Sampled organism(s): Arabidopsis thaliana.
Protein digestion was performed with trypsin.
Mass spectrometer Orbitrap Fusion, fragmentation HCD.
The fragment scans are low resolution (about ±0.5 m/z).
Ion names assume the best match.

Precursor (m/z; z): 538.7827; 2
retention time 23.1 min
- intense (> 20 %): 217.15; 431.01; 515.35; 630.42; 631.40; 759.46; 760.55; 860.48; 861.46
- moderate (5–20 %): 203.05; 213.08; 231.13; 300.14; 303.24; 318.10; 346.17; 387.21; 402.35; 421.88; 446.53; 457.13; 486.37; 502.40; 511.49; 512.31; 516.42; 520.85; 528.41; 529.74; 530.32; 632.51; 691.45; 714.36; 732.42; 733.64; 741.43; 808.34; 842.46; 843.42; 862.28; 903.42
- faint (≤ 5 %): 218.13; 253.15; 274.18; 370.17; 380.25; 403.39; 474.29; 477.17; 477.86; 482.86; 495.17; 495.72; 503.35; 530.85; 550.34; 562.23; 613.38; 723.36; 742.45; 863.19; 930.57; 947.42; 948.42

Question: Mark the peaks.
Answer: 303.24 y2 +RK, 402.35 y3 +V, 515.35 y4 +I, 630.42 y5 +D, 759.46 y6 +E, 380.25 y6++, 860.48 y7 +T, 431.01 y7++, 217.15 b2 +SE, 318.10 b3 +T, 562.23 b5 +ED, 930.57 b8 +IVR, 613.38 y5-NH3, 741.43 y6-H2O, 842.46 y7-H2O, 843.42 y7-NH3, 421.88 y7-H2O++, 486.37 y8-H2O++, 300.14 b3-H2O, 529.74 parent-H2O++, 403.39 y3 iso1, 516.42 y4 iso1, 631.40 y5 iso1, 760.55 y6 iso1, 861.46 y7 iso1

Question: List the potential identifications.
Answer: SETEDIVRK, near certain, 99%

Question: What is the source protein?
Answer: Brefeldin A-inhibited guanine nucleotide-exchange protein 5 (BIG5, F4IXW2), residues 804 to 812 (not unique: other genes encoding it, 4).